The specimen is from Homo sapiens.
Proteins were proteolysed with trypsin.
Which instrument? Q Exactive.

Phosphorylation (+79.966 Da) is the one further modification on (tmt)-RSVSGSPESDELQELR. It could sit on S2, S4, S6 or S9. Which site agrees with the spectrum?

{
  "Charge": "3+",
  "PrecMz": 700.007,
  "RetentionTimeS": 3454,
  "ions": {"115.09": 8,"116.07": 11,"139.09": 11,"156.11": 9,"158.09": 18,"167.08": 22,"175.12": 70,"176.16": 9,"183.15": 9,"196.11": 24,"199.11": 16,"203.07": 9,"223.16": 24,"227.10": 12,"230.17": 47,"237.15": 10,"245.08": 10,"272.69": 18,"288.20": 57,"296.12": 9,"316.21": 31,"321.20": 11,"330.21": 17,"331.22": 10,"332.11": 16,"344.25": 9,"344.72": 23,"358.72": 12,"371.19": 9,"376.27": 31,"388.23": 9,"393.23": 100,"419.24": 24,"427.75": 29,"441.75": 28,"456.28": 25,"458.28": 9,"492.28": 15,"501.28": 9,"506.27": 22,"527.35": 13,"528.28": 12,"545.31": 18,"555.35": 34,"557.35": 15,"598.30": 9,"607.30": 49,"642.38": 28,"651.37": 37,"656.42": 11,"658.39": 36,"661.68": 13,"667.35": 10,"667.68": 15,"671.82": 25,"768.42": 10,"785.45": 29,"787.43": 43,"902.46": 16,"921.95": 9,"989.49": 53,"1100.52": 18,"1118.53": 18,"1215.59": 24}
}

The modification resides on S6; written in full, (tmt)-RSVSGS(ph)PESDELQELR. ion(s): b4^2 at 330.21 and b5^2 at 358.72 | fits: S6 | does not fit: S4. S6 fits y8 at 989.49, y9 at 1118.53 and y10 at 1215.59; the alternative, S9, fails to. For b2^2 at 237.15, b4^2 at 330.21 and b5^2 at 358.72, S6 gives a match and placement on S2 gives none.

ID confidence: very strong, 98%
Fragment annotation:
158.09,y1-NH3
175.12,y1
199.11,internal PE-CO
203.07,internal SD
227.10,internal PE
230.17,intact tag
237.15,b2^2
245.08,internal DE
288.20,y2
321.20,b4-H2O^2
330.21,b4^2
332.11,internal ESD
358.72,b5^2
371.19,internal ELQ
393.23,b6-H3PO4^2
441.75,b7-H3PO4^2
456.28,b2-NH3
506.27,b8-H3PO4^2
528.28,y4-NH3
545.31,y4
555.35,b3-NH3
607.30,b10-H3PO4^2
642.38,b4-NH3
658.39,y5
667.35,precursor-H3PO4^3
667.68,precursor-H3PO4^3 iso1
671.82,b11-H3PO4^2
785.45,b6-H3PO4
787.43,y6
902.46,y7
989.49,y8
1100.52,y9-H2O
1118.53,y9
1215.59,y10